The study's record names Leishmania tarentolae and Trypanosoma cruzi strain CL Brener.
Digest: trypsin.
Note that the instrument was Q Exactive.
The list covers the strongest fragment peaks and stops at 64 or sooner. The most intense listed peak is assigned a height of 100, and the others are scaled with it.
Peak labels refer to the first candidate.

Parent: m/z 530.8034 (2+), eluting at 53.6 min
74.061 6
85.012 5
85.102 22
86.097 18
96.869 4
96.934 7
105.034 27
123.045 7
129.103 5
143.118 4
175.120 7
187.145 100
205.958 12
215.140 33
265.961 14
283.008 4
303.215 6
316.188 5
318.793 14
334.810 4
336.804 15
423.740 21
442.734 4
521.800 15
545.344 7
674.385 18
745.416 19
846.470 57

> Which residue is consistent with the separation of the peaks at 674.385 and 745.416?
Between the peaks lies a gap of 71.031, matching alanine (A), for which the residue mass is 71.037.

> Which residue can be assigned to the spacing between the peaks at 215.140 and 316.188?
A gap of 101.048 fits threonine (T), residue mass 101.048.

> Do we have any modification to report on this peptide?
No.

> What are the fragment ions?
y1 +R = 175.120; y2 +K = 303.215; y4 +LE = 545.344; y5 +E = 674.385; y6 +A = 745.416; y7 +T = 846.470; y7^2 = 423.740; b2 +TL = 215.140; b3 +T = 316.188; a1 = 74.061; a2 = 187.145; precursor-H2O^2 = 521.800; L/I immonium = 86.097

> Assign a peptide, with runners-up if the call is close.
TLTAELEKR [high]

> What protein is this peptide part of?
40S ribosomal protein S7 (Tc00.1047053506593.30, Q4CUC7, Trypanosoma cruzi), residues 91 to 99; the same sequence is also encoded elsewhere (other genes: 1).